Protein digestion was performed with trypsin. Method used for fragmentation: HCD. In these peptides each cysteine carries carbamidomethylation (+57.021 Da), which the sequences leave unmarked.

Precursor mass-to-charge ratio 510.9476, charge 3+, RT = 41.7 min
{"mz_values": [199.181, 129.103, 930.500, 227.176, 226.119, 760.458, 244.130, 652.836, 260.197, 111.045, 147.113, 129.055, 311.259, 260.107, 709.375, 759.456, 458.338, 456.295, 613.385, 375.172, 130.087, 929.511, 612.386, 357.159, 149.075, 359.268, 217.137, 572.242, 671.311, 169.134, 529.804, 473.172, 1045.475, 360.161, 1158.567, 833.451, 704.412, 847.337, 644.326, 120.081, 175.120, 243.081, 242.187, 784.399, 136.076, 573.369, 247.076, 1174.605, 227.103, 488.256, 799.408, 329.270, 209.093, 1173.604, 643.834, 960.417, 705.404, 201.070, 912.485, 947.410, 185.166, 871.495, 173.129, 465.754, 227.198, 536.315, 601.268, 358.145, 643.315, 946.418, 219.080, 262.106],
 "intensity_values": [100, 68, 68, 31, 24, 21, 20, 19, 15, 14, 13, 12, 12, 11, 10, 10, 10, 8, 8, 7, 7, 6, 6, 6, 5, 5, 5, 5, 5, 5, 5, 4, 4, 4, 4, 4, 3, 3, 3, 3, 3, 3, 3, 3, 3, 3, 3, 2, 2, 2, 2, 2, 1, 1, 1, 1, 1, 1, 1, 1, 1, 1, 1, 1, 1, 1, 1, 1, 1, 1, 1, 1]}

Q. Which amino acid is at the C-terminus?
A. Lysine, K.

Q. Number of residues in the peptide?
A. 13 residues.

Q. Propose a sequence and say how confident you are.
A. ILMDKPEMN[Deamidated]VVLK
Probability correct: 0.99

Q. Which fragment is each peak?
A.
129.103,y1-H2O
130.087,y1-NH3
147.113,y1
199.181,a2
209.093,int PE-H2O
219.080,int MD-CO
227.103,int PE
227.176,b2
242.187,y2-H2O
244.130,int DK
247.076,int MD
260.197,y2
358.145,int PEM
359.268,y3
360.161,int LMD
375.172,int MDK
458.338,y4
465.754,y8++
473.172,int PEMN[Deamidated]
488.256,int LMDK
529.804,y9++
572.242,int PEMN[Deamidated]V
573.369,y5
643.834,y11-H2O++
644.326,y11-NH3++
652.836,y11++
671.311,int PEMN[Deamidated]VV
704.412,y6
709.375,y12++
833.451,y7
912.485,y8-H2O
930.500,y8
1173.604,y10

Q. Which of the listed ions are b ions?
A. b2.

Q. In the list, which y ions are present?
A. y1, y2, y3, y4, y5, y6, y7, y8, y9, y10, y11 and y12.

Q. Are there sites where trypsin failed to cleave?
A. No site was missed.

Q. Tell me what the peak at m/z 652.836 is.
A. It is y11++ at m/z 652.836: the last 11 residues (MDKPEMNVVLK), charge 2+.